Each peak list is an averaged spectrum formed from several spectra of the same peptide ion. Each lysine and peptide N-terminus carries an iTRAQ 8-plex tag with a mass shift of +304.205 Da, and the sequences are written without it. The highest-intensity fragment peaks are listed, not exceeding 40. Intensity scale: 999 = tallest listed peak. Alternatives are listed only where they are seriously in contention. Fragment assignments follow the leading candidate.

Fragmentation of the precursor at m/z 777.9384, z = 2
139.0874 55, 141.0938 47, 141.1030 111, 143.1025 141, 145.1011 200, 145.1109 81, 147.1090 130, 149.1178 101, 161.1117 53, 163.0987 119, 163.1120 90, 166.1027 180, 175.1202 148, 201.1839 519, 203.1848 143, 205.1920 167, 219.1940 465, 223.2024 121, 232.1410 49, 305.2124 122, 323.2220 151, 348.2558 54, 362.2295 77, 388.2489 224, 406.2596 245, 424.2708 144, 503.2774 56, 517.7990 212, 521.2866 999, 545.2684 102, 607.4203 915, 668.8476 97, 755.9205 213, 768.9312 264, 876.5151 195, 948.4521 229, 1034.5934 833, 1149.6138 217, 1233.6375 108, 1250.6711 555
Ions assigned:
175.1202  y1 +R
607.4203  y2 +K
876.5151  y5 +PGD
1034.5934  y7 +GT
517.7990  y7^2
1149.6138  y8 +N[+0.9840]
406.2596  b1 +T
521.2866  b2 +N[+0.9840]
948.4521  b7
503.2774  b2-H2O
768.9312  p-H2O^2
305.2124  whole tag
ID: TN[+0.9840]GTPGDKR (confidence 99%)
Modifications: deamidation on N2; Calculated mass: 1553.8623 Da; Matched intensity: 50%; Protein match: GTPase ObgE/CgtA (obgE, P42641); Position in protein: 142-150; Order taken from the database: G3-T4, P5-D7

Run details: The sample analysed here came from Escherichia coli. The fragments were produced by HCD.